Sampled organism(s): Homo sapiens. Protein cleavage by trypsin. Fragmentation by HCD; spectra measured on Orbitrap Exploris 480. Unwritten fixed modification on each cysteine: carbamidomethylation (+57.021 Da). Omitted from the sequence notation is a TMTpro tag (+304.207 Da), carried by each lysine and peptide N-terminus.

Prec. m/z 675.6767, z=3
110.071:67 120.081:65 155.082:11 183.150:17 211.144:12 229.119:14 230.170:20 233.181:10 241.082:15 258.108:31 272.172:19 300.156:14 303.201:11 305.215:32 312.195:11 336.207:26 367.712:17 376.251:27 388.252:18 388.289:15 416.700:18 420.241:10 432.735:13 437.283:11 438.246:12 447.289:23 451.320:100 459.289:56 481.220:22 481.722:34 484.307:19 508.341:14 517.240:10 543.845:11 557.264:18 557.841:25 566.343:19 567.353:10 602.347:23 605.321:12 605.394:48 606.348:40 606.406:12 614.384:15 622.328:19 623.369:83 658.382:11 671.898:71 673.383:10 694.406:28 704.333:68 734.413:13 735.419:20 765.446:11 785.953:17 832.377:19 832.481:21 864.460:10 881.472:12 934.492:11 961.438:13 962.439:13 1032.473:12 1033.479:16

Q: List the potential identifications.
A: T(+79.97)AFQEALDAAGDK - 99%

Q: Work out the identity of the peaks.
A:
120.08,immonium F
258.11,internal DAA
300.16,internal ALD
305.22,tag ion
451.32,y1
459.29,b2-H3PO4
557.26,b2
566.34,y2
623.37,y3
694.41,y4
704.33,b3
734.41,b4-H3PO4
765.45,y5
934.49,b6-H3PO4
961.44,b5
962.44,b5 isotope
1032.47,b6
1033.48,b6 isotope

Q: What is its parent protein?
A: Thioredoxin (TXN, P10599), residues 9 to 21.

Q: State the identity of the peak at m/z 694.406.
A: At m/z 694.406 the ion is y4, which denotes the last 4 residues (AGDK), charge 1+.